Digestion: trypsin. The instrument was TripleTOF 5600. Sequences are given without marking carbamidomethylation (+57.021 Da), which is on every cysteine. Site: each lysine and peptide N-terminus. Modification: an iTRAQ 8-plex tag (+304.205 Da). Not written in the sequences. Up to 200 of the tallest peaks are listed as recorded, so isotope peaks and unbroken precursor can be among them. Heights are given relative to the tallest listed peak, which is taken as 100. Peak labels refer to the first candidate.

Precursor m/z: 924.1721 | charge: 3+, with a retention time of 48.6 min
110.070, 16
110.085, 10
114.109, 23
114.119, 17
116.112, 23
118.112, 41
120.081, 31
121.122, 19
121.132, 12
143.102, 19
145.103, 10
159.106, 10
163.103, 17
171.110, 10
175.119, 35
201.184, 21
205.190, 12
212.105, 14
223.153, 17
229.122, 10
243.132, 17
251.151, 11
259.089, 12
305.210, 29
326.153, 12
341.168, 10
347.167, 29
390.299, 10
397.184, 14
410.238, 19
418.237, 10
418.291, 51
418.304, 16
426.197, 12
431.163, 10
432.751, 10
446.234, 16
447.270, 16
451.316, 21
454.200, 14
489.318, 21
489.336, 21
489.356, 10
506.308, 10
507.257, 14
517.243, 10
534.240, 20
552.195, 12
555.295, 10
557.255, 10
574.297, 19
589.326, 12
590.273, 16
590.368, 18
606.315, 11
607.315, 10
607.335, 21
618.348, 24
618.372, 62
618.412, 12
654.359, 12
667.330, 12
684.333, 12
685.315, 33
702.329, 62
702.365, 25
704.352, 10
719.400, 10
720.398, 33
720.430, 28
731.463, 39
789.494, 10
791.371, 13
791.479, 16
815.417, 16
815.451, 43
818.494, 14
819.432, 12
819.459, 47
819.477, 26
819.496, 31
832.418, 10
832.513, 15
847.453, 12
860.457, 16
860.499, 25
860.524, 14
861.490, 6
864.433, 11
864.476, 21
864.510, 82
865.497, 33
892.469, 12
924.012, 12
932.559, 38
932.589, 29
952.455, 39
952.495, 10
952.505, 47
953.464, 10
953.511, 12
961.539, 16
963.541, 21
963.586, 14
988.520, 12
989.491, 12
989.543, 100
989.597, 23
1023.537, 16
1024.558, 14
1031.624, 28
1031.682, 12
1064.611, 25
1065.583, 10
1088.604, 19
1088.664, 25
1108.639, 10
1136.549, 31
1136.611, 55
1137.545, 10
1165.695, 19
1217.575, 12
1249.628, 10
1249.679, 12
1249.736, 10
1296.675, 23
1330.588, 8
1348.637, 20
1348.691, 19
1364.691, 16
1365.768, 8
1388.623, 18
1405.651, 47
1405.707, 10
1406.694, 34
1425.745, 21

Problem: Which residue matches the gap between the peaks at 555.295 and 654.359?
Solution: With a residue mass of 99.068, valine (V) matches the gap of 99.064.

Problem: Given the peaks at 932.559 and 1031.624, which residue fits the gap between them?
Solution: The interval measures 99.065 and matches valine (V), residue mass 99.068.

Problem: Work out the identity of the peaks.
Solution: 175.119 -> y1 +R; 418.237 -> y4 +AAT; 555.295 -> y5 +H; 654.359 -> y6 +V; 864.510 -> y8 +PL; 432.751 -> y8^2; 963.586 -> y9 +V; 1064.611 -> y10 +T; 1425.745 -> y13 +EMT; 607.335 -> b4; 720.430 -> b5 +L; 819.496 -> b6 +V; 932.559 -> b7 +L; 1031.624 -> b8 +V; 1088.664 -> b9 +G; 589.326 -> b4-H2O; 110.070 -> immonium H; 305.210 -> tag ion; 114.109 -> reporter; 114.119 -> reporter; 116.112 -> reporter; 118.112 -> reporter; 121.122 -> reporter

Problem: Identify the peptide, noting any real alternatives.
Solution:
  SGGTLVLVGLGSEMTTVPLVHAATR, high